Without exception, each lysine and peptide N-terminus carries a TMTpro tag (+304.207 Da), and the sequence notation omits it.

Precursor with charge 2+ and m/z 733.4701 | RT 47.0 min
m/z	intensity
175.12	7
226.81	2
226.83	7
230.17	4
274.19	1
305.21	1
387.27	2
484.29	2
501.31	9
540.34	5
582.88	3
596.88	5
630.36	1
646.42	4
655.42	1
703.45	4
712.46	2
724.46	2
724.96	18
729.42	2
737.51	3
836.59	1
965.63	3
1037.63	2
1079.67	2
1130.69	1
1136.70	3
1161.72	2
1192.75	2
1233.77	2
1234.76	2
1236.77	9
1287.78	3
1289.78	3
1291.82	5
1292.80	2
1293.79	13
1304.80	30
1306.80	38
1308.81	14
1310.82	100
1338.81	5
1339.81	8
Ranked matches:
- KVENIVR	confident
Modified residues: only the fixed ones; Theoretical neutral mass: 1464.9273 Da; Bond coverage: 6 of 6; Residues the ladder does not order: none
Peak annotations:
175.12  y1
274.19  y2
305.21  cleaved tag
387.27  y3
484.29  y4-NH3
501.31  y4
540.34  b4++
596.88  b5++
630.36  y5
646.42  b6++
724.46  precursor-H2O++
724.96  precursor-NH3++
729.42  y6
737.51  b1
836.59  b2
965.63  b3
1079.67  b4
1192.75  b5
1291.82  b6

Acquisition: Enzyme: trypsin. Instrument: Orbitrap Fusion Lumos.